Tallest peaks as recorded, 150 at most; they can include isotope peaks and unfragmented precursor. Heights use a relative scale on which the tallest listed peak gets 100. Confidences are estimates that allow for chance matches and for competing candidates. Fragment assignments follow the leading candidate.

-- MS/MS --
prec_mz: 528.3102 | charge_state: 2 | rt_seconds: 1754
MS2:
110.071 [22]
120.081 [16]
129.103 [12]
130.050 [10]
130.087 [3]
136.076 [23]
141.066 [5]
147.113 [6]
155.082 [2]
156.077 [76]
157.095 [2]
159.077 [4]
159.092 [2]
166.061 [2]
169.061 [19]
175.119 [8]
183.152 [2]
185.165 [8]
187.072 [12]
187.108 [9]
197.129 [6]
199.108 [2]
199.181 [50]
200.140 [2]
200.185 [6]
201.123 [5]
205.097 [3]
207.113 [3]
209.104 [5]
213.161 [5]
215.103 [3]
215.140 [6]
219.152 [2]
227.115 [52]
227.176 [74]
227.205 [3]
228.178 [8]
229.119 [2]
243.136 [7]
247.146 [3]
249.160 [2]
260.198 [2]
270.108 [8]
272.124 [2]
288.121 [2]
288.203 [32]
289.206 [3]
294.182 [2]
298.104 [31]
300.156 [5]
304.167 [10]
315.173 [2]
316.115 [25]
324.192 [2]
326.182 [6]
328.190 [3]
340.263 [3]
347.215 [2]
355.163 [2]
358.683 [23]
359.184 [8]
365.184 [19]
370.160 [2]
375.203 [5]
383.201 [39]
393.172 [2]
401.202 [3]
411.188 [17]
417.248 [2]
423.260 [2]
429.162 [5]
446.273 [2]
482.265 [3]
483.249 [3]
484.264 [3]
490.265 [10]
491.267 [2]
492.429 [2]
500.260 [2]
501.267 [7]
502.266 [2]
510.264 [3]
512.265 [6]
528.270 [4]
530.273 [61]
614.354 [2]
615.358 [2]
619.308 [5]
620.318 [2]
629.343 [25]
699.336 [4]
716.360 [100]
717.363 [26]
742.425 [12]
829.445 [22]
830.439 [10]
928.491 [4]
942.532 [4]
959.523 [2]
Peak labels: 716.36: y6, 227.18: b2, 199.18: a2, 288.20: y2, 717.36: y6 13C, 358.68: y6(2+), 829.45: y7, 490.27: y4, 175.12: y1, 228.18: b2 13C, 359.18: y6(2+) 13C, 200.19: a2 13C, 619.31: y5, 429.16: internal PESD, 942.53: y8, 699.34: y6-NH3, 289.21: y2 13C, 340.26: b3, 491.27: y4 13C
Suggested sequence: ILIPESDLR (prob. 99%)
Mods: none
Formula: C47H82N12O15
Calculated monoisotopic mass: 1054.6023 Da
Precursor error: +3.4 ppm
Bond coverage: 7 of 8
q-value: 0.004
Cleavage: one end was not made by the enzyme
Order not fixed by the main ion series: S6-D7

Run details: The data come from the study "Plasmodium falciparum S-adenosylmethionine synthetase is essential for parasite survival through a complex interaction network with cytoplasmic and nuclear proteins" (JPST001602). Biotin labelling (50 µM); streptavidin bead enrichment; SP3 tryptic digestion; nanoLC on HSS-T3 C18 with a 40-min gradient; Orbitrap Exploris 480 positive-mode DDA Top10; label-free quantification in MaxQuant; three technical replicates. The sample: organism: Plasmodium falciparum; strain: NF54; extract: streptavidin pull-down of biotinylated proteins; method: nanoLC-MS/MS Orbitrap Exploris 480 DDA positive mode. Proteins were subjected to digestion with trypsin. Fragmentation was carried out by HCD.